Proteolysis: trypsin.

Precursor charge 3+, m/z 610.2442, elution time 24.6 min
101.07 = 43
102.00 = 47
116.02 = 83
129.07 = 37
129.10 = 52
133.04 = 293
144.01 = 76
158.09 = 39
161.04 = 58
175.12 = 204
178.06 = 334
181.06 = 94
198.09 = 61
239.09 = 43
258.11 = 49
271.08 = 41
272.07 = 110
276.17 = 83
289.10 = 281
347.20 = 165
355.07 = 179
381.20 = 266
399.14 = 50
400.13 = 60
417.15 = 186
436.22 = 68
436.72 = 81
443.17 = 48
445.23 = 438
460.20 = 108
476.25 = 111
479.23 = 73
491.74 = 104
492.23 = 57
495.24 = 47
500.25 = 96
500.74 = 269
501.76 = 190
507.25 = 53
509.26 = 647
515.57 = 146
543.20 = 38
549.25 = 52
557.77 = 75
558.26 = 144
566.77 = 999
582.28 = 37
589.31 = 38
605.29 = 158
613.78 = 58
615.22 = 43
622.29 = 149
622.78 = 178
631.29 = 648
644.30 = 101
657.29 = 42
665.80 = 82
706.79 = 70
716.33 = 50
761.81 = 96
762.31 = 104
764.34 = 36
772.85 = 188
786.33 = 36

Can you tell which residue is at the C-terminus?
Arginine, written R.

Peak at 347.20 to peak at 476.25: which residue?
A difference of 129.05 is observed; it matches glutamate (E), residue mass 129.04.

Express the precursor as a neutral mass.
Multiplying (m/z − 1.00728) by 3 gives a neutral mass of 1827.711 Da.

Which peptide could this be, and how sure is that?
C[Carbamidomethyl]QQC[Trioxidation]EDQQREEATR, high

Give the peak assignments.
  175.12 y1 +R
  276.17 y2 +T
  347.20 y3 +A
  476.25 y4 +E
  605.29 y5 +E
  381.20 y6²⁺ +R
  445.23 y7²⁺ +Q
  509.26 y8²⁺ +Q
  566.77 y9²⁺ +D
  631.29 y10²⁺ +E
  706.79 y11²⁺ +C[Trioxidation]
  289.10 b2 +C[Carbamidomethyl]Q
  417.15 b3 +Q
  158.09 y1-NH3
  436.22 y7-H2O²⁺
  436.72 y7-NH3²⁺
  500.25 y8-H2O²⁺
  500.74 y8-NH3²⁺
  557.77 y9-H2O²⁺
  558.26 y9-NH3²⁺
  622.29 y10-H2O²⁺
  622.78 y10-NH3²⁺
  761.81 y12-H2O²⁺
  762.31 y12-NH3²⁺
  271.08 b2-H2O
  272.07 b2-NH3
  399.14 b3-H2O
  400.13 b3-NH3
  133.04 a1
  101.07 Imm-Q

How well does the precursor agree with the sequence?
Referenced to the computed m/z of 610.2443, the error is -0.2 ppm.

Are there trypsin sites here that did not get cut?
1 skipped, after R9.